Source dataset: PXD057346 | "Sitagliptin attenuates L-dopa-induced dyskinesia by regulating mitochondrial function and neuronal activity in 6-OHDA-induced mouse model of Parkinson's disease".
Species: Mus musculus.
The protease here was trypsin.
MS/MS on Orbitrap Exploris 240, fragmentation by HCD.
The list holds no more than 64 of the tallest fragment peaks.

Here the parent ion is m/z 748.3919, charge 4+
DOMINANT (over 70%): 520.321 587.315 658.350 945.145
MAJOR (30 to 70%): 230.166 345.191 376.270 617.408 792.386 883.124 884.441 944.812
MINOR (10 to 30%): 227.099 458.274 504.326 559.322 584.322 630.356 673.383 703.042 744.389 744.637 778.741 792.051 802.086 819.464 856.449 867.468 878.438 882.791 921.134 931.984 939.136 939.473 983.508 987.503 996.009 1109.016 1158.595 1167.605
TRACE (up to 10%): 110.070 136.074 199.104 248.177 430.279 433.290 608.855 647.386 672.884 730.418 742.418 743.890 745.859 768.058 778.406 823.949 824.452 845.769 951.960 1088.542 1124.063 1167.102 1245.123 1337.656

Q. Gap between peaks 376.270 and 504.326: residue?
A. A gap of 128.056 fits glutamine (Q), residue mass 128.059.

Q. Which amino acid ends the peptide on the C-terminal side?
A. It is lysine (K).

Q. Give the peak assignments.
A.
| m/z | ion |
|---|---|
| 376.270 | y1 +K(tmt) |
| 504.326 | y2 +Q |
| 617.408 | y3 +I |
| 819.464 | y5 +SD |
| 608.855 | y8++ +QLR |
| 672.884 | y9++ +Q |
| 584.322 | y12+++ +SYR |
| 703.042 | y15+++ +VQE |
| 1167.102 | y17++ +PE |
| 778.406 | y17+++ |
| 802.086 | y18+++ +A |
| 882.791 | y20+++ +LE |
| 345.191 | b1 +(tmt)-D |
| 458.274 | b2 +L |
| 587.315 | b3 +E |
| 658.350 | b4 +A |
| 884.441 | b6 +PE |
| 983.508 | b7 +V |
| 951.960 | b14++ |
| 792.051 | b18+++ |
| 742.418 | y10-NH3++ |
| 823.949 | y11-NH3++ |
| 867.468 | y12-NH3++ |
| 931.984 | y13-NH3++ |
| 996.009 | y14-NH3++ |
| 1158.595 | y17-NH3++ |
| 430.279 | a2 |
| 559.322 | a3 |
| 630.356 | a4 |
| 856.449 | a6 |
| 743.890 | prec-H2O++++ |
| 199.104 | PE-CO internal |
| 227.099 | PE internal |
| 136.074 | Imm-Y |
| 230.166 | cleaved tag |
| 673.383 | y9++ M+1 |
| 778.741 | y17+++ M+1 |
| 792.386 | b18+++ M+1 |
| 824.452 | y11-NH3++ M+1 |
| 883.124 | y20+++ M+1 |
| 1167.605 | y17++ M+1 |

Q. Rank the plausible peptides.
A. (tmt)-DLEAPEVQESYRQQLRSDIQK(tmt), probability 99%